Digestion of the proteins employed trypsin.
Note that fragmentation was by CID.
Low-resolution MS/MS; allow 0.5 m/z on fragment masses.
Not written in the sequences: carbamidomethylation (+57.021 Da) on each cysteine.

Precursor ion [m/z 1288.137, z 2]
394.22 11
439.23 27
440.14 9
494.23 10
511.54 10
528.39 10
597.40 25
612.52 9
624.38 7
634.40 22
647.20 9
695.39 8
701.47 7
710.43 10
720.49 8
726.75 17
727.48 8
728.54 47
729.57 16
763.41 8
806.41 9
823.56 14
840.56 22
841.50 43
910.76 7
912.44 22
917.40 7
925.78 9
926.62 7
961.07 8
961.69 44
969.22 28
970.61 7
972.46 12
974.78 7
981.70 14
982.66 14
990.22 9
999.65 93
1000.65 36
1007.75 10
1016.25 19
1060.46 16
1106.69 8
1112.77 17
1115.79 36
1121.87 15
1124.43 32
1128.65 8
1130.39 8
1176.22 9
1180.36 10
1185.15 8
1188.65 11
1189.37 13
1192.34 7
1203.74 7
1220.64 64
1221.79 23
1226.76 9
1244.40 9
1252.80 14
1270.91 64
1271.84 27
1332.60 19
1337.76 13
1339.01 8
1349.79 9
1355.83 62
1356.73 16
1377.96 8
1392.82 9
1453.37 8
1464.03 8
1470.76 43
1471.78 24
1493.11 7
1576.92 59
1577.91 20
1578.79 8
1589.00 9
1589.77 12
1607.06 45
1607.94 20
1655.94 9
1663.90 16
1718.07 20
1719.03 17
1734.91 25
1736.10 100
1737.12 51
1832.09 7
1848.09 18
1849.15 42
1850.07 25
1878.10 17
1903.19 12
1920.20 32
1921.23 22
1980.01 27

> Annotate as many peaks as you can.
597.40 = y5, 728.54 = y6 +M, 841.50 = y7 +L, 912.44 = y8 +A, 999.65 = y9 +S, 1112.77 = y10 +I, 1226.76 = y11 +N, 1355.83 = y12 +E, 1470.76 = y13 +D, 1607.06 = y14 +K(+8.01), 1736.10 = y15 +E, 1849.15 = y16 +I, 1920.20 = y17 +A, 1060.46 = y19^2 +AQ, 1124.43 = y20^2 +Q, 1188.65 = y21^2 +E, 1252.80 = y22^2 +Q, 528.39 = b5, 727.48 = b7 +QA, 840.56 = b8 +I, 1220.64 = b11 +EK(+8.01)D, 1349.79 = b12 +E, 1576.92 = b14 +NI, 1663.90 = b15 +S, 1734.91 = b16 +A, 1848.09 = b17 +L, 982.66 = y9-NH3, 1337.76 = y12-H2O, 1589.00 = y14-H2O, 1832.09 = y16-NH3, 1903.19 = y17-NH3, 439.23 = b4-H2O, 511.54 = b5-NH3, 1203.74 = b11-NH3, 710.43 = b7-NH3 or y6-H2O, 823.56 = b8-NH3 or y7-H2O, 1718.07 = y15-H2O or b16-NH3, 440.14 = b4-H2O+i, 729.57 = y6+i, 1000.65 = y9+i, 1221.79 = b11+i, 1356.73 = y12+i, 1471.78 = y13+i, 1577.91 = b14+i, 1607.94 = y14+i, 1737.12 = y15+i, 1850.07 = y16+i, 1921.23 = y17+i

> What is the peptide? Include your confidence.
AQEQAQAIEK(+8.01)DENISALMNAEQK(+8.01)
Conf.: 99%
Alternative assignments: none in contention

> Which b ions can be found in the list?
b5, b7, b8, b11, b12, b14, b15, b16 and b17.